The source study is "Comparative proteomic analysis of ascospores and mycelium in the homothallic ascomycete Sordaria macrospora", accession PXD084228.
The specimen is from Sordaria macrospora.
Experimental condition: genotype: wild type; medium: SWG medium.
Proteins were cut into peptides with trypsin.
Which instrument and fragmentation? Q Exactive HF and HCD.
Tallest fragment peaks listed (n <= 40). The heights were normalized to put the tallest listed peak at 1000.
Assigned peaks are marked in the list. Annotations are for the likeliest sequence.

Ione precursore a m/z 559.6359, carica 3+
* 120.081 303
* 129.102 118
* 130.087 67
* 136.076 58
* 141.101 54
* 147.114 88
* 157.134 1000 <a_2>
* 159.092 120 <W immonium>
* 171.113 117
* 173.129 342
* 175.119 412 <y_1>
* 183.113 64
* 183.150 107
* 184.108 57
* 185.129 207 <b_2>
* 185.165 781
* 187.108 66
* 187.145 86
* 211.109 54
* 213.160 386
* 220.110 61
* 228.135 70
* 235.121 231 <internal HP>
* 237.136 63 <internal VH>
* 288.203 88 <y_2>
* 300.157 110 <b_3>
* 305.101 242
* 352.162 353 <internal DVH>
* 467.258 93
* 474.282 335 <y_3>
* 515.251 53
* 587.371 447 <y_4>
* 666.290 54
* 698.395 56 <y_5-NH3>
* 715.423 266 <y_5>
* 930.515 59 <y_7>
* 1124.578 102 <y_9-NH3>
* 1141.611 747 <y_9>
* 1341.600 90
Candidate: ALDVHPNNTQLWIR, secure, 99%
Modifications: none
Elemental formula: C75H117N23O21
Theoretical neutral mass: 1675.8794 Da
Precursor mass error: +3.8 ppm
Share of listed intensity explained: 57%
Cleavages seen: 9 of 13
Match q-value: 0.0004
Organism: Sordaria macrospora
Measured neutral mass: 1675.886 Da
Order not fixed by the main ion series: A1-L2, V4-H5, P6-N7, N8-T9